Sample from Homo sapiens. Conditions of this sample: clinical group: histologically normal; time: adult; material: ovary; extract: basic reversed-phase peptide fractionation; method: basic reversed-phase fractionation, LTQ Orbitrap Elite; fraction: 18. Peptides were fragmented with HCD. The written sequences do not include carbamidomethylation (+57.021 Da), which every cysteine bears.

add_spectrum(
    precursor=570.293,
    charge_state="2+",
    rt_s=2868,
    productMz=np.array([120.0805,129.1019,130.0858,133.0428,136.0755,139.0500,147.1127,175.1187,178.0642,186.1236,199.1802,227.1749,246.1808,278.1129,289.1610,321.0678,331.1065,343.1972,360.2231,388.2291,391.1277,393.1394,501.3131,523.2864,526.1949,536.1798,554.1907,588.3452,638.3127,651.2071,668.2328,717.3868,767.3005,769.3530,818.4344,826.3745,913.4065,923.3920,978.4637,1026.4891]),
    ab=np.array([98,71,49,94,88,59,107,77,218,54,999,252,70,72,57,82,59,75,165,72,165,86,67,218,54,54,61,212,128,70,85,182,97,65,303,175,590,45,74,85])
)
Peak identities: {"129.1019": "y1-18", "130.0858": "y1-17", "136.0755": "Y immonium", "147.1127": "y1", "199.1802": "a2", "227.1749": "b2", "246.1808": "y2", "278.1129": "int. YN", "343.1972": "y3-17", "360.2231": "y3", "391.1277": "int. SGMD", "393.1394": "int. DYN", "523.2864": "y4", "638.3127": "y5", "769.3530": "y6", "826.3745": "y7", "913.4065": "y8", "1026.4891": "y9"}
Candidate: LLSGMDYNVK
ID confidence: very strong, 99%
Modified residues: none
Explained intensity: 61%
Bonds covered: 9 of 9
Protein match: Collagen alpha-1(XIV) chain (COL14A1, Q05707)
Position in protein: 889-898
Order taken from the database: none